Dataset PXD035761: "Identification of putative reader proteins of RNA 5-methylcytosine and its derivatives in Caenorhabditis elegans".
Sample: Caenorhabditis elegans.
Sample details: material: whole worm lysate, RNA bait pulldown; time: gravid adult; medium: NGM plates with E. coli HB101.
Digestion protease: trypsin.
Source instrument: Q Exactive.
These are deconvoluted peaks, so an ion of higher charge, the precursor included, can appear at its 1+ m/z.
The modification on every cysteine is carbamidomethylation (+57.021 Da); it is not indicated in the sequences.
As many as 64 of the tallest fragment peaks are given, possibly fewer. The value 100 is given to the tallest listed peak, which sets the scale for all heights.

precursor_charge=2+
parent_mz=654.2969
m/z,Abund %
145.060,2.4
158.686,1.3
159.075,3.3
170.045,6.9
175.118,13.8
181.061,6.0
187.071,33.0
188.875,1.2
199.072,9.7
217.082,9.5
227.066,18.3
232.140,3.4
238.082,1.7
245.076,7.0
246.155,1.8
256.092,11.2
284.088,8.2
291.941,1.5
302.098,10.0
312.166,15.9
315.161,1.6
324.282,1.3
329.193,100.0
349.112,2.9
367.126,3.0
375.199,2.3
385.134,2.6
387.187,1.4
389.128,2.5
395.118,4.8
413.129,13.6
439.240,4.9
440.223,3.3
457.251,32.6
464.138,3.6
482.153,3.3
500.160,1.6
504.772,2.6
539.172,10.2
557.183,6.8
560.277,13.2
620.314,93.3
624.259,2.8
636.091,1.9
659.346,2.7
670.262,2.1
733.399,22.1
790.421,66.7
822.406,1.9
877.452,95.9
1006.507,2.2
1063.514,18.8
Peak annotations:
- 175.12: y1
- 232.14: y2
- 329.19: y3
- 457.25: y4
- 620.31: y5
- 733.40: y6
- 790.42: y7
- 877.45: y8
- 1063.51: y10
- 245.08: b2
- 302.10: b3
- 312.17: y3-NH3
- 439.24: y4-H2O
- 440.22: y4-NH3
- 227.07: b2-H2O
- 284.09: b3-H2O
- 413.13: b4-H2O
- 500.16: b5-H2O
- 557.18: b6-H2O
- 670.26: b7-H2O
- 217.08: a2
- 145.06: int. SG
- 159.08: int. GE-CO
- 187.07: int. GE
- 387.19: int. ESGI
- 389.13: int. DGES
Matches:
1) EDGESGIYQPGR | secure, 99%
Modified residues: none; Monoisotopic mass: 1306.5790 Da; Explained intensity: 85%; Bond coverage: 10 of 11; Order not shown by the fragments: E1-D2